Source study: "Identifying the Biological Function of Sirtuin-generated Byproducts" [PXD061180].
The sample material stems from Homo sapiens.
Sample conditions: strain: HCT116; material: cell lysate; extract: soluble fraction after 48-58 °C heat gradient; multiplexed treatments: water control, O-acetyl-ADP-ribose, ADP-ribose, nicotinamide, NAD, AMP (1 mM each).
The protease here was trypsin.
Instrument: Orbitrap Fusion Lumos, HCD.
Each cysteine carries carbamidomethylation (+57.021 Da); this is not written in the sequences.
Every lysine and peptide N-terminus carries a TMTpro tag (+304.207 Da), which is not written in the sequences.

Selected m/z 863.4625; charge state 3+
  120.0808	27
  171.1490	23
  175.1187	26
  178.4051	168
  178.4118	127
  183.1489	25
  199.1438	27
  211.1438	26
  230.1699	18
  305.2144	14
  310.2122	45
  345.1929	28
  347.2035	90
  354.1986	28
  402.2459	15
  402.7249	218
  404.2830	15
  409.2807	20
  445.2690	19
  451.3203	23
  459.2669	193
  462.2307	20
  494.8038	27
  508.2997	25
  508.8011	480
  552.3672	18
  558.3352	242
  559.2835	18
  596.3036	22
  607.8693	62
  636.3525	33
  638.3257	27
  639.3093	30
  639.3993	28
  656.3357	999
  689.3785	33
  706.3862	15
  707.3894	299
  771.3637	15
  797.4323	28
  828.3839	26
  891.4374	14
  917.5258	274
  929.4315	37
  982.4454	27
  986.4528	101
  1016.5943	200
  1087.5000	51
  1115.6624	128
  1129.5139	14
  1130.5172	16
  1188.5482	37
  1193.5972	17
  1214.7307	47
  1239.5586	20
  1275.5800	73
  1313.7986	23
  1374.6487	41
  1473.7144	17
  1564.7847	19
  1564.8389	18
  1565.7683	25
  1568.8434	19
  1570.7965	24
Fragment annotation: 171.1490 = int(VV-CO), 175.1187 = y1, 183.1489 = int(PL-CO), 199.1438 = int(VV), 211.1438 = int(PL), 305.2144 = tag ion, 310.2122 = int(PLV), 347.2035 = y3, 409.2807 = int(PLVV), 462.2307 = y4, 559.2835 = y5, 636.3525 = b3, 638.3257 = y6-H2O, 639.3093 = y6-NH3, 656.3357 = y6, 689.3785 = b4-H2O, 707.3894 = b4, 771.3637 = y7, 828.3839 = y8, 917.5258 = b6, 929.4315 = y9, 986.4528 = y10, 1016.5943 = b7, 1087.5000 = y11, 1115.6624 = b8, 1188.5482 = y12, 1214.7307 = b9, 1275.5800 = y13, 1313.7986 = b10, 1374.6487 = y14, 1473.7144 = y15
Sequence: TETAPLVVVVSTTGTGDPPDTAR [near certain, 99%]
Elemental formula: C105[13C]7H187N27[15N]2O40
Explained intensity: 58%
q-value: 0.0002
From protein: Methionine synthase reductase (MTRR, Q9UBK8)